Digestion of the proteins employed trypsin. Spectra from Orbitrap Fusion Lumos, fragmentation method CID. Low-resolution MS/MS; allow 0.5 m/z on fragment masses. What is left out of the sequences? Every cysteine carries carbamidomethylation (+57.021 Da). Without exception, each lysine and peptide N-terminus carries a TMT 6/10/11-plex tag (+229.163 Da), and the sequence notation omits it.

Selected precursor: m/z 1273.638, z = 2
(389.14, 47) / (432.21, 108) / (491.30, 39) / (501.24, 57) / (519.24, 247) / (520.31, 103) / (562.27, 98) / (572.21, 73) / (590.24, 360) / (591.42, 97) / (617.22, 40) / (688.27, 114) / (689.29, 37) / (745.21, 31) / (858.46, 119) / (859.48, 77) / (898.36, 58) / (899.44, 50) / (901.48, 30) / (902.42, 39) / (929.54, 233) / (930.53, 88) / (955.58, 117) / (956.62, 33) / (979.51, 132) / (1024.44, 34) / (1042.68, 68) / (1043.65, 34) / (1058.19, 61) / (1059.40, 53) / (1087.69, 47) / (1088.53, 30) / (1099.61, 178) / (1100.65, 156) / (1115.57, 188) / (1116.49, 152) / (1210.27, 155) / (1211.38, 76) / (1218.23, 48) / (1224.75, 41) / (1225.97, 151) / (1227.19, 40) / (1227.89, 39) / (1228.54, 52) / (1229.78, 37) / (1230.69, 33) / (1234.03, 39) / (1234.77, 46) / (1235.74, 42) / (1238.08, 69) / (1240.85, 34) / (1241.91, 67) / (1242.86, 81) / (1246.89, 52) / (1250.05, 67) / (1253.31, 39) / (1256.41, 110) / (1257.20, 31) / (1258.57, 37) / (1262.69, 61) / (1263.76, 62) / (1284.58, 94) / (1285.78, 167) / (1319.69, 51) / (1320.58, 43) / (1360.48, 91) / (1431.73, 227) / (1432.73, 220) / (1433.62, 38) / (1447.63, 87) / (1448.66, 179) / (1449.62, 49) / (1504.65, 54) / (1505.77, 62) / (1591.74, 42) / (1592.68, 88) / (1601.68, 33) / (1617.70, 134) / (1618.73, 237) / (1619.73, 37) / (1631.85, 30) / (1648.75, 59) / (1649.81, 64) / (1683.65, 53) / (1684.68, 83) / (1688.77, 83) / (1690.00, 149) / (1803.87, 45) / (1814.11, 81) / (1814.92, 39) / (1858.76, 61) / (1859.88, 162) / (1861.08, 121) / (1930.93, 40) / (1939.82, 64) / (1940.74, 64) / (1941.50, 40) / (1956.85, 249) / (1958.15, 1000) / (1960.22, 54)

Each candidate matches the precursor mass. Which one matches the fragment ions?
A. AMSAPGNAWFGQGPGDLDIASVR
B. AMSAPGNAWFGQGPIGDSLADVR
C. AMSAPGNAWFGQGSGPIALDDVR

C = AMSAPGNAWFGQGSGPIALDDVR.

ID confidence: secure, 99%
Marked peaks: 389.14 -> y3 | 617.22 -> y5 | 688.27 -> y6 | 898.36 -> y8 | 955.58 -> y9 | 1042.68 -> y10 | 1099.61 -> y11 | 1284.58 -> y13 | 1431.73 -> y14 | 1617.70 -> y15 | 1688.77 -> y16 | 1859.88 -> y18 | 1956.85 -> y19 | 1058.19 -> y21^2+ | 432.21 -> b2 | 519.24 -> b3 | 590.24 -> b4 | 858.46 -> b7 | 929.54 -> b8 | 1115.57 -> b9 | 1262.69 -> b10 | 1319.69 -> b11 | 1447.63 -> b12 | 1504.65 -> b13 | 1591.74 -> b14 | 1648.75 -> b15 | 1858.76 -> b17 | 1024.44 -> y10-H2O | 501.24 -> b3-H2O | 572.21 -> b4-H2O | 1631.85 -> b15-NH3 | 491.30 -> a3 | 562.27 -> a4 | 901.48 -> a8 | 1087.69 -> a9 | 520.31 -> b3 M+1 | 591.42 -> b4 M+1 | 689.29 -> y6 M+1 | 859.48 -> b7 M+1 | 930.53 -> b8 M+1 | 956.62 -> y9 M+1 | 1043.65 -> y10 M+1 | 1100.65 -> y11 M+1 | 1116.49 -> b9 M+1 | 1320.58 -> b11 M+1 | 1432.73 -> y14 M+1 | 1505.77 -> b13 M+1 | 1649.81 -> b15 M+1